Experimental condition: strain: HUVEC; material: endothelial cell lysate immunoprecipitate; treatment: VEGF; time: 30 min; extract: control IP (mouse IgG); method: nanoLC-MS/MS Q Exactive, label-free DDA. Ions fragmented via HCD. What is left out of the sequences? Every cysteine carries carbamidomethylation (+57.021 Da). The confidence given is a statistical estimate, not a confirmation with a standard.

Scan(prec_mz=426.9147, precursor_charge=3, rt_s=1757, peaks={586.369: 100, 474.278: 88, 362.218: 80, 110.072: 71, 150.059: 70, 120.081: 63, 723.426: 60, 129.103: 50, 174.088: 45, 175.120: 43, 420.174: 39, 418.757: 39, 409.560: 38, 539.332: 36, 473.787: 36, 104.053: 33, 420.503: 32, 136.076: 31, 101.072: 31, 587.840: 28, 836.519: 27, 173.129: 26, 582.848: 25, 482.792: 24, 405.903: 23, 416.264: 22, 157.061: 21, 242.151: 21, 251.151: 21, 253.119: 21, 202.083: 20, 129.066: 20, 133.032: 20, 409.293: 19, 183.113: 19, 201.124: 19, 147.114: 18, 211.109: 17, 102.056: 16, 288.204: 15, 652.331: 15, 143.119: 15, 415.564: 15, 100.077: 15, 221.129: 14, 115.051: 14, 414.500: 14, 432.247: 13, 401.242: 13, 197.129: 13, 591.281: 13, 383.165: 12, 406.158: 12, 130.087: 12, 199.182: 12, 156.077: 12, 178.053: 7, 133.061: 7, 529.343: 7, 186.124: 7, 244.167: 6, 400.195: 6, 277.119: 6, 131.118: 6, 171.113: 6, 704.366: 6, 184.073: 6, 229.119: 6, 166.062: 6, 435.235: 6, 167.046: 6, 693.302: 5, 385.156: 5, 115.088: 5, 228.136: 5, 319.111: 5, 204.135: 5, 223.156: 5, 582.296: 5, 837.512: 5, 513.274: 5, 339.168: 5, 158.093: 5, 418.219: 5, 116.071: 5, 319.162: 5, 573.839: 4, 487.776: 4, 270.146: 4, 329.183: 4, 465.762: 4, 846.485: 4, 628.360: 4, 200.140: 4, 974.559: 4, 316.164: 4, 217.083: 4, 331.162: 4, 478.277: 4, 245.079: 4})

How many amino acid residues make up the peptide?
11 amino acid residues.

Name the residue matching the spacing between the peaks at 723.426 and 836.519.
Observed difference: 113.093. Matching residue: leucine or isoleucine (L/I). Residue mass: 113.084.

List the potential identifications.
NSLQLHGLQLR
Chance of being right: 99%

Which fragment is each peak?
101.072 immonium Q, 110.072 immonium H, 158.093 y1-NH3, 174.088 a2, 175.120 y1, 184.073 b2-H2O, 202.083 b2, 288.204 y2, 329.183 int(SLQ), 362.218 y6²⁺, 416.264 y3, 418.757 y7²⁺, 432.247 b8²⁺, 474.278 y8-NH3²⁺, 482.792 y8²⁺, 529.343 y4, 539.332 y9²⁺, 573.839 y10-H2O²⁺, 582.848 y10²⁺, 586.369 y5, 723.426 y6, 836.519 y7